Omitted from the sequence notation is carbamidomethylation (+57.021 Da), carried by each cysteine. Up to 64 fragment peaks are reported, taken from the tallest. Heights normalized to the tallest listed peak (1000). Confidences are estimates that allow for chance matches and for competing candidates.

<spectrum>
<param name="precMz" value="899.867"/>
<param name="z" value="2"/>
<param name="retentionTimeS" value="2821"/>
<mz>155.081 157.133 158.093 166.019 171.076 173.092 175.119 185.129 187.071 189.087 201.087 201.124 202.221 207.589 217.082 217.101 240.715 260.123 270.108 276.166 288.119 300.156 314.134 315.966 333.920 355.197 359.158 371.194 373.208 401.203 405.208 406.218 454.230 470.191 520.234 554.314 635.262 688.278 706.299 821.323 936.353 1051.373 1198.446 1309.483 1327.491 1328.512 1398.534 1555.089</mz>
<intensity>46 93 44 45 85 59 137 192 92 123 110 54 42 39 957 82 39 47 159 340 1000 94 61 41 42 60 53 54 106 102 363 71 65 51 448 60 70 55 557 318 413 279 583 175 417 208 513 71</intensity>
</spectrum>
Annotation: 157.133 int AL-CO | 158.093 y1-NH3+ | 173.092 int AE-CO | 175.119 y1+ | 185.129 int AL | 187.071 int DA | 189.087 a2+ | 201.087 int AE | 217.082 b2+ | 260.123 a3+ | 270.108 b3-H2O+ | 276.166 y2+ | 288.119 b3+ | 300.156 int DAL | 371.194 int DALA | 373.208 a4+ | 401.203 b4+ | 405.208 y3+ | 454.230 b5-H2O+ | 520.234 y4+ | 635.262 y5+ | 706.299 y6+ | 821.323 y7+ | 936.353 y8+ | 1051.373 y9+ | 1198.446 y10+ | 1309.483 y11-H2O+ | 1327.491 y11+ | 1398.534 y12+
Proposed sequence: TDALAEFDDDADDETR
Chance of being right: 99%
Formula: C72H107N19O35 | Matched intensity: 87% | Bonds covered: 14 of 15 | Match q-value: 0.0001 | Protein match: Nucleolar protein 58 (MMYC01_210313, A0A175VP80) | Residues: 319-334 | Order taken from the database: T1-D2

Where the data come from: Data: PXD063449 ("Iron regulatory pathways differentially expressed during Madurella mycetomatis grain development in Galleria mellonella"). Sampled organism(s): Madurella mycetomatis. Conditions of this sample: strain: MM55; material: mycelia; treatment: iron limitation; time: 7 days; medium: iron-deplete yeast nitrogen base with glucose and glutamine, pH 6.5; extract: SDS lysate, FASP tryptic digest. Enzyme used for proteolysis: trypsin. The peptide ions were fragmented by HCD; the mass spectrometer was Q Exactive.